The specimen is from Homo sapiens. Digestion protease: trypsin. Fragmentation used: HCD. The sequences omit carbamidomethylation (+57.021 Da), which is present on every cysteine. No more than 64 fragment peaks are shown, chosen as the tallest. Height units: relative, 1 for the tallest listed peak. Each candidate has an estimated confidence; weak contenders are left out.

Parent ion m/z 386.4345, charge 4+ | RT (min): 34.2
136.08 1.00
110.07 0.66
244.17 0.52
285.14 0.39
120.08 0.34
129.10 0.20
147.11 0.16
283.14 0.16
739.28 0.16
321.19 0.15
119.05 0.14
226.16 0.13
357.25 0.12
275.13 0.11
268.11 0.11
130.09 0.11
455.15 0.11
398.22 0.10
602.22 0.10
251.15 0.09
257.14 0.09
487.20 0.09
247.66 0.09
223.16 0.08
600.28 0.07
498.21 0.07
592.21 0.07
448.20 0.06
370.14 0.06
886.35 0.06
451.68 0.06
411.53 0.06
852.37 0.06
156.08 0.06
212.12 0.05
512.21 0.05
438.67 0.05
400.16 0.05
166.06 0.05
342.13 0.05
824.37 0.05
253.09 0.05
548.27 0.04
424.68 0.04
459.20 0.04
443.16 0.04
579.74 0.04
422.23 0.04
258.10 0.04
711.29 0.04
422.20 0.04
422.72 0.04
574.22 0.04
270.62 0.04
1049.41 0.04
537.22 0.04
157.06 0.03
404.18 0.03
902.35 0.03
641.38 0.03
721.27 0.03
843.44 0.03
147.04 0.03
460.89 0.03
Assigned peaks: y1+ (147.11); y2+ (244.17); y3+ (357.25); y4++ (247.66); y5+ (641.38); y5++ (321.19); y7+ (843.44); y9++ (548.27); y10+++ (411.53); b3+ (448.20); b7+ (902.35); b7++ (451.68); b8+ (1049.41); y1-H2O+ (129.10); y1-NH3+ (130.09); y2-H2O+ (226.16); b5-NH3++ (342.13); b7-NH3++ (443.16); a2+ (283.14); int(HI-CO) (223.16); int(HI) (251.15); int(HN(+0.98)) (253.09); int(FH-CO) (257.14); int(HH) (275.13); int(FH) (285.14); int(FHI) (398.22); int(DFH) (400.16); int(HN(+0.98)SD) (455.15); int(SDFH) (487.20); int(FHHN(+0.98)) (537.22); imm H (110.07); imm F (120.08); imm Y (136.08)
Proposed peptides:
1. YFHHN(+0.98)SDFHIPK - 99%
Calculated monoisotopic mass: 1541.7052 Da
Bond coverage: 8 of 11
Protein match: Low affinity immunoglobulin gamma Fc region receptor III-B (FCGR3B, O75015)
Residues: 150-161
Protein's organism: Homo sapiens
Measured neutral mass: 1541.709 Da
Residues the ladder does not order: Y1-F2, H4-N5, S6-D7